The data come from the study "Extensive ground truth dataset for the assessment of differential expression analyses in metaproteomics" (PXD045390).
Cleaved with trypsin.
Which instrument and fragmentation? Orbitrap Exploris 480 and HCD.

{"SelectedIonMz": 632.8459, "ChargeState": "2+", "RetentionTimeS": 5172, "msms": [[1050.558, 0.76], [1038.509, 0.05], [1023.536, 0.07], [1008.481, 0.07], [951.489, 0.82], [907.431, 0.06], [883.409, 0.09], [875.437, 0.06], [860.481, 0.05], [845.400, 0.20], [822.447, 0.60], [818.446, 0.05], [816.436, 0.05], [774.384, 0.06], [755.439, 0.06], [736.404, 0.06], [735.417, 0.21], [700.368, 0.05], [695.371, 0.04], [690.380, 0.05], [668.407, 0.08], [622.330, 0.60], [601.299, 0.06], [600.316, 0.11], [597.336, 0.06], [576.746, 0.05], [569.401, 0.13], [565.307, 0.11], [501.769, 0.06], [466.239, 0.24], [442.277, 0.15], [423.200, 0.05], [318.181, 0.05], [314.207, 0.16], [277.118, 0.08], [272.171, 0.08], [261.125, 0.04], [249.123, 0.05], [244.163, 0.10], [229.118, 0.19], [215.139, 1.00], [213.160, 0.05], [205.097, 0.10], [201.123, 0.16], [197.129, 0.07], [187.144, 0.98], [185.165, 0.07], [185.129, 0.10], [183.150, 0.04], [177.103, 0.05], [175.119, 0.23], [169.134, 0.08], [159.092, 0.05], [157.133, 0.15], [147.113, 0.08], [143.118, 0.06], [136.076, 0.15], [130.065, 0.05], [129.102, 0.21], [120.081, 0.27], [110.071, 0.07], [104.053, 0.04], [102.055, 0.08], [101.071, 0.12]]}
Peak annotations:
ion	m/z
y1	175.119
y4	466.239
y5	565.307
y6	622.330
y7	735.417
y8	822.447
y9	951.489
y10	1050.558
b2	215.139
b3	314.207
b2-H2O	197.129
a2	187.144
internal LV-CO	185.165
internal SL	201.123
internal LV	213.160
internal VE	229.118
imm(E)	102.055
imm(Y)	136.076
Proposed sequence: TLVESLGVGAYR
Probability: 99%
PTMs: none | Precursor mass error: -4.0 ppm | Backbone bonds with an ion: 8 of 11